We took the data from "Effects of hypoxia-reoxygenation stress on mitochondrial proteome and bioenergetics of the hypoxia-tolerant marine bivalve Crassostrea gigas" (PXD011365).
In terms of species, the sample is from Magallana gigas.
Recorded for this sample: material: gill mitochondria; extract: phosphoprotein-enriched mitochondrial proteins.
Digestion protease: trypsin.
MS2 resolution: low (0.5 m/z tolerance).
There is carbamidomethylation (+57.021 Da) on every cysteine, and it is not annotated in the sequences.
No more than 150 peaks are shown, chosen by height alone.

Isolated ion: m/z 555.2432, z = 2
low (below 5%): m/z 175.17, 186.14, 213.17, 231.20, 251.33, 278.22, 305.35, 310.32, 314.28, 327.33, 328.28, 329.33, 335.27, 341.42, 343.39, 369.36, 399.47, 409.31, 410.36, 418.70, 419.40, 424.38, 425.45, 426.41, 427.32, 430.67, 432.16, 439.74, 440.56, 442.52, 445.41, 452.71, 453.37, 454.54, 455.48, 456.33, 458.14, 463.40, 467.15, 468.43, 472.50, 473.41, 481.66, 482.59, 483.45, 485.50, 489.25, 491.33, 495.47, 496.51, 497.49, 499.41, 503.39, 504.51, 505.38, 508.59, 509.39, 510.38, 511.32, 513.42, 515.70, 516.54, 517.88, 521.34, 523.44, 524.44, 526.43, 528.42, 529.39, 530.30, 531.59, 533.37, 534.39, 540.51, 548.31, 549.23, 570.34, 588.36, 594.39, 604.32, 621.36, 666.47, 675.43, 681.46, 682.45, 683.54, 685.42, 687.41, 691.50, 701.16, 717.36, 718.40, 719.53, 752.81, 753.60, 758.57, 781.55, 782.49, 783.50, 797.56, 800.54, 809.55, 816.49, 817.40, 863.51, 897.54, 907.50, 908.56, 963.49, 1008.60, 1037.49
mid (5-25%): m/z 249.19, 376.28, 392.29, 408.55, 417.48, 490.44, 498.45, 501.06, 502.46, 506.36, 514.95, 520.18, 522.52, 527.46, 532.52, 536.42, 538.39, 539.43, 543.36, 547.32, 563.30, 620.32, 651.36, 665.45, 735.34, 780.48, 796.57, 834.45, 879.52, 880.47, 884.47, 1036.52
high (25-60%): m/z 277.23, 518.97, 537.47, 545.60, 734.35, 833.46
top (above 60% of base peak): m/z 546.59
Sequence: FEVNGGNGCR [0.99]
Error: -0.1 ppm
Matched intensity: 36%
From protein: Endoplasmic reticulum-Golgi intermediate compartment protein 1 (A0A8W8J218)
Position in protein: 106-115
Residues whose order the peaks leave open: F1-E2
Fragment matches: 175.17: y_1, 249.19: a_2, 277.23: b_2, 335.27: y_2, 376.28: b_3, 392.29: y_3, 417.48: y_8²⁺, 490.44: b_4, 491.33: b_4 iso1, 506.36: y_4, 546.59: precursor-H2O²⁺, 547.32: b_5, 548.31: b_5 iso1, 563.30: y_5, 604.32: b_6, 620.32: y_6, 621.36: y_6 iso1, 734.35: y_7, 735.34: y_7 iso1, 833.46: y_8, 834.45: y_8 iso1